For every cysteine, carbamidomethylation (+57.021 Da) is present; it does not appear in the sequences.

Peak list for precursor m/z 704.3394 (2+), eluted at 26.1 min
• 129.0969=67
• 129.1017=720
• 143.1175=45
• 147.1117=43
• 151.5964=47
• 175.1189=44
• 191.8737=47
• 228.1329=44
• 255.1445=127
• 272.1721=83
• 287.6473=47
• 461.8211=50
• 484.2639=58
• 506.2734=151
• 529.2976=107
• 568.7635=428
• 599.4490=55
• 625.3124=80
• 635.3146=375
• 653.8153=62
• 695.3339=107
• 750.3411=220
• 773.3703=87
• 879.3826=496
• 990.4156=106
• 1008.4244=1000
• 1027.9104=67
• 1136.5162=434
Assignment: TGIKEEDESFPR
Chance of being right: 0.99
Error: -2.5 ppm
Intensity explained: 75%
Bonds covered: 9 of 11
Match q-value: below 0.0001
Source protein: Hypothetical lipoprotein (Fjoh_3651, A5FDP6)
Location: 168-179
Species: Flavobacterium johnsoniae
Peak labels: 1008.4244 -> y8, 879.3826 -> y7, 1136.5162 -> b10, 568.7635 -> b10^2+, 635.3146 -> y5, 750.3411 -> y6, 506.2734 -> y4, 255.1445 -> y2-17, 695.3339 -> p-18^2+, 529.2976 -> b5, 990.4156 -> y8-18, 773.3703 -> b7, 272.1721 -> y2, 625.3124 -> y10^2+, 653.8153 -> y11^2+, 175.1189 -> y1

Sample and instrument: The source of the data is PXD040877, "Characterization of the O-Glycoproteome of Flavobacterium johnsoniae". Biological source: Flavobacterium johnsoniae UW101. The sample: strain: UW101; extract: SDS-PAGE gel bands, trypsin digest. Protease: trypsin. Instrument for these spectra: Orbitrap Fusion Lumos.